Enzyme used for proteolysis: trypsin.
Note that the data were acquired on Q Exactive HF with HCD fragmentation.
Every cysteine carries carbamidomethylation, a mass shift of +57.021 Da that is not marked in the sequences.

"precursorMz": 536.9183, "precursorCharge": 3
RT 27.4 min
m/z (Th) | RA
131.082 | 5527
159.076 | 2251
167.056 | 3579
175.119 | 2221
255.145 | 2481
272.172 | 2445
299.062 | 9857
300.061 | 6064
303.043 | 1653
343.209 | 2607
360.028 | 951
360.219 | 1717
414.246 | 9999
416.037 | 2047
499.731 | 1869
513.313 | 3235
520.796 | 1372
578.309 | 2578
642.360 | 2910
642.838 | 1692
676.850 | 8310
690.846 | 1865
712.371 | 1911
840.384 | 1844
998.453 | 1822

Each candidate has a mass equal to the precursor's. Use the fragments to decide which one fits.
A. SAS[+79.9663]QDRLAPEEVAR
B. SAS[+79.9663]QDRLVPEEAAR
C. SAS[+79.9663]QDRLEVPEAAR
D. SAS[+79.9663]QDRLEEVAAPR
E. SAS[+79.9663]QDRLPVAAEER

Candidate D. Per candidate, the matched b and y ions number 4 for A, 4 for B, 5 for C, 9 for D and 4 for E.

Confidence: secure
What each peak is: 131.082 is a2; 159.076 is b2; 175.119 is y1; 255.145 is y2-NH3; 272.172 is y2; 343.209 is y3; 414.246 is y4; 499.731 is b9-H3PO4 2+; 513.313 is y5; 520.796 is y9 2+; 578.309 is y10 2+; 642.360 is y6; 676.850 is y12-H3PO4 2+; 712.371 is y13-H3PO4 2+; 998.453 is b9-H3PO4